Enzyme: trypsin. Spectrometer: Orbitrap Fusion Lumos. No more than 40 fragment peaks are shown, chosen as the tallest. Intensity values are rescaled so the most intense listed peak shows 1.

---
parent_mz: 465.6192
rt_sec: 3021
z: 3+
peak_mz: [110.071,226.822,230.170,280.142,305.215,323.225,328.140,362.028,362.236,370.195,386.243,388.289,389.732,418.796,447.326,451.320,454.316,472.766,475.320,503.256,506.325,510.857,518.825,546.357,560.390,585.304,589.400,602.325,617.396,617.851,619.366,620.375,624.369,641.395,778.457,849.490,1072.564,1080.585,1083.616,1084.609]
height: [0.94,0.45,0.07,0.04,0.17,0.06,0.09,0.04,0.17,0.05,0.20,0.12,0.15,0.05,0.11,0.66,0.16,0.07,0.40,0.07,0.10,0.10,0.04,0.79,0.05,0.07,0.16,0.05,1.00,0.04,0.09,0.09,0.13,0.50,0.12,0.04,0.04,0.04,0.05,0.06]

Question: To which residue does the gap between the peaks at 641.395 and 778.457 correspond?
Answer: With a residue mass of 137.059, histidine (H) matches the gap of 137.062.

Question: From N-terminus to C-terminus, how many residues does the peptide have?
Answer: 7 residues in total.

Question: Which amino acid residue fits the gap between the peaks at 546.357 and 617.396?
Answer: A difference of 71.039 is observed; it matches alanine (A), residue mass 71.037.

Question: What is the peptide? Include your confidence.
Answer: [TMTpro]-GIAAHW[Trp->Kynurenin]K[TMTpro], 0.90

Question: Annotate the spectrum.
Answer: y1 +K[TMTpro] 451.320 | y2 +W[Trp->Kynurenin] 641.395 | y3 +H 778.457 | y3++ 389.732 | y4 +A 849.490 | b1 +[TMTpro]-G 362.236 | b2 +I 475.320 | b3 +A 546.357 | b4 +A 617.396 | b6++ +HW[Trp->Kynurenin] 472.766 | y2-NH3 624.369 | a2 447.326 | a4 589.400 | int AAH 280.142 | int HW[Trp->Kynurenin] 328.140 | imm. H 110.071 | whole tag 305.215

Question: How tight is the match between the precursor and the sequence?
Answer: By calculation the m/z is 465.6182, which means an error of +2.2 ppm.